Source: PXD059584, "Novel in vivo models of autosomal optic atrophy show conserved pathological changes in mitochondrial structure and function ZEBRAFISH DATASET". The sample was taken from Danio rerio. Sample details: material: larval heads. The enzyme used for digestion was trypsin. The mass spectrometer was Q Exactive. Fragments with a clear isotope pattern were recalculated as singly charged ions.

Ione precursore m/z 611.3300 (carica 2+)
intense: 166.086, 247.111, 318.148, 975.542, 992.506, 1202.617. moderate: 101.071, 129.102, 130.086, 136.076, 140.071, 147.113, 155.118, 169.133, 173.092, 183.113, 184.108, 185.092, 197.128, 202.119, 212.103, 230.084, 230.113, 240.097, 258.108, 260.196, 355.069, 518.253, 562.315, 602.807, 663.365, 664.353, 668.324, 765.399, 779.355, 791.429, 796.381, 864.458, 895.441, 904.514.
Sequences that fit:
1) VM(+15.99)ALQTSQSLK	0.99
PTMs: oxidation on M2; Monoisotopic mass: 1220.6435 Da; Matched intensity: 37%; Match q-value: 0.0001; Protein: Collagen alpha-6(VI) chain (col6a4a, A0AB32TBZ3); Protein's organism: Danio rerio; Residues whose order the peaks leave open: V1-M2, S7-S9
Matched peaks: y9 at 975.542 | b2 at 247.111 | b3 at 318.148 | y1 at 147.113 | y8 at 904.514 | y1-H2O at 129.102 | y7 at 791.429 | y2 at 260.196 | y6 at 663.365 | b2-CH4SO at 183.113 | y1-NH3 at 130.086 | Imm-Q at 101.071 | y5 at 562.315 | parent-NH3²⁺ at 602.807